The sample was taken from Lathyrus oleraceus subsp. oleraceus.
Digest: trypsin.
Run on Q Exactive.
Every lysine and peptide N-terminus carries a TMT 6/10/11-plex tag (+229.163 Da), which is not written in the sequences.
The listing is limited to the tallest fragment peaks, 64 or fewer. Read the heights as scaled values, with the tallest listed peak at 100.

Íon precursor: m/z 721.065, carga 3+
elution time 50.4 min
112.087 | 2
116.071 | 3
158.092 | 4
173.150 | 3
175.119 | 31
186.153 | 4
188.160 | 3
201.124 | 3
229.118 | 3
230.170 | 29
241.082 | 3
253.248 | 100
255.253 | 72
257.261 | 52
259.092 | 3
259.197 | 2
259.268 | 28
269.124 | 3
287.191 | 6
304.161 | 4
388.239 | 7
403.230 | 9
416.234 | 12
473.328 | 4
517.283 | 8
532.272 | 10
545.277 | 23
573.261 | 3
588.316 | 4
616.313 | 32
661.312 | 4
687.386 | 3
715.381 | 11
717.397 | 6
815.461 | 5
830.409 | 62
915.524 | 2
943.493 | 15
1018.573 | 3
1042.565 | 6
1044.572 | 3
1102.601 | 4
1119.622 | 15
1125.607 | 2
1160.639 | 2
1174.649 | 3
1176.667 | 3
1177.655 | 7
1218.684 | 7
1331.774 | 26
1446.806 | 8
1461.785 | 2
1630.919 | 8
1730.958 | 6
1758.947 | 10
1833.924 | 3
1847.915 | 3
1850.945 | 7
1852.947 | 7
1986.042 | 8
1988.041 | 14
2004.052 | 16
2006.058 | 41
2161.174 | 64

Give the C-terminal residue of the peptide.
Arginine, written R.

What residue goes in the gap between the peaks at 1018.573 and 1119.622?
Spacing 101.049 -> threonine (T), residue mass 101.048.

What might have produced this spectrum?
GEEAVDLVTKEEVER (confident, 99%)

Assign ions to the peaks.
mz,ion
175.119,y1
304.161,y2
403.230,y3
532.272,y4
661.312,y5
1018.573,y6
1119.622,y7
1218.684,y8
1331.774,y9
1446.806,y10
287.191,b1
416.234,b2
545.277,b3
616.313,b4
715.381,b5
830.409,b6
943.493,b7
1042.565,b8
815.461,b11(2+)
1758.947,b12
158.092,y1-NH3
1102.601,y7-NH3
1125.607,b9-H2O
259.197,a1
388.239,a2
517.283,a3
588.316,a4
687.386,a5
1730.958,a12
2161.174,precursor
717.397,internal TKEE
112.087,immonium R-NH3
230.170,tag ion

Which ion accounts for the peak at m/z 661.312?
The peak at m/z 661.312 belongs to y5, i.e. the last 5 residues (EEVER), charge 1+.

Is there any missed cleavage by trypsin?
1, after K10.

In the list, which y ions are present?
y1, y2, y3, y4, y5, y6, y7, y8, y9 and y10.

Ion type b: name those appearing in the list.
b1, b2, b3, b4, b5, b6, b7, b8, b11 and b12.